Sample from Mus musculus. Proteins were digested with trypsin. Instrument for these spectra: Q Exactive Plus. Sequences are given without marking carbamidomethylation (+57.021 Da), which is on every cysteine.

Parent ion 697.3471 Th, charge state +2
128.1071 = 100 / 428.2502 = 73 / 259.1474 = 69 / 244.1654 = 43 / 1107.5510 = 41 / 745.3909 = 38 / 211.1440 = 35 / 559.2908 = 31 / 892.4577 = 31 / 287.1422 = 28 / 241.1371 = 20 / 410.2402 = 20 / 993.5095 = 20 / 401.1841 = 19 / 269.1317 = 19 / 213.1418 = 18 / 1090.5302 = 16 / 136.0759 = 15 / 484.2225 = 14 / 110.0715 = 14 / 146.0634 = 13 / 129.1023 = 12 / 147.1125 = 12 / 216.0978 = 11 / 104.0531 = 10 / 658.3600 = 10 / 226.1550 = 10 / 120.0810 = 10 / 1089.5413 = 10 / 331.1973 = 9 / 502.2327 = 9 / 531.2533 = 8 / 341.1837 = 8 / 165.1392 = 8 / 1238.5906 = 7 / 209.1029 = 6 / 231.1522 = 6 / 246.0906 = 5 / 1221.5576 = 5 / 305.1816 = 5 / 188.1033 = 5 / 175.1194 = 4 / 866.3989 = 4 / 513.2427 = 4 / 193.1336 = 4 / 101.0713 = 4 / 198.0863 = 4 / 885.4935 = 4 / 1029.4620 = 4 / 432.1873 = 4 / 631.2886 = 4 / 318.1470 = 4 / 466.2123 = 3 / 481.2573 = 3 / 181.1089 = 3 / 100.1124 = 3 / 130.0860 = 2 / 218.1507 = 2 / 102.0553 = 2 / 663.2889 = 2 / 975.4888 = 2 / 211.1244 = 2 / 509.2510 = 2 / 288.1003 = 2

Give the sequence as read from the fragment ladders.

For the precursor at m/z 697.3471 in charge state 2+, the neutral mass is 1392.680 Da.

y ions in order from the C-terminus, measured from water plus a proton (19.018):
y1 147.1125: +128.0947 = K
y2 244.1654: +97.0529 = P
y3 331.1973: +87.0319 = S
y4 428.2502: +97.0529 = P
y5 559.2908: +131.0406 = M
y6 658.3600: +99.0692 = V
y7 745.3909: +87.0309 = S
y8 892.4577: +147.0668 = F
y9 993.5095: +101.0518 = T
y10 1107.5510: +114.0415 = N
y11 1238.5906: +131.0396 = M
End of the y ladder to MH+: 155.10 = L/I with the terminal +42.01

In the b series, reading runs from the N-terminus and begins at a proton (1.007):
b ion 287.1422: +286.1349 = residues left unassigned
b ion 401.1841: +114.0419 = N
b ion 502.2327: +101.0486 = T

Peptide matched to the spectrum: (+42.01)-IMNTFSVMPSPK, computed mass 1392.678 Da. Telling L from I takes more than these masses.

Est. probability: 0.85
Identified fragments: 104.05 = immonium M | 120.08 = immonium F | 128.11 = a1 | 129.10 = y1-H2O | 130.09 = y1-NH3 | 147.11 = y1 | 188.10 = NT-CO internal | 198.09 = NT-H2O internal | 216.10 = NT internal | 226.16 = y2-H2O | 244.17 = y2 | 246.09 = MN internal | 259.15 = a2 | 269.13 = b2-H2O | 287.14 = b2 | 318.15 = SVM internal | 331.20 = y3 | 401.18 = b3 | 410.24 = y4-H2O | 428.25 = y4 | 484.22 = b4-H2O | 502.23 = b4 | 559.29 = y5 | 631.29 = b5-H2O | 658.36 = y6 | 745.39 = y7 | 892.46 = y8 | 975.49 = y9-H2O | 993.51 = y9 | 1089.54 = y10-H2O | 1090.53 = y10-NH3 | 1107.55 = y10 | 1221.56 = y11-NH3 | 1238.59 = y11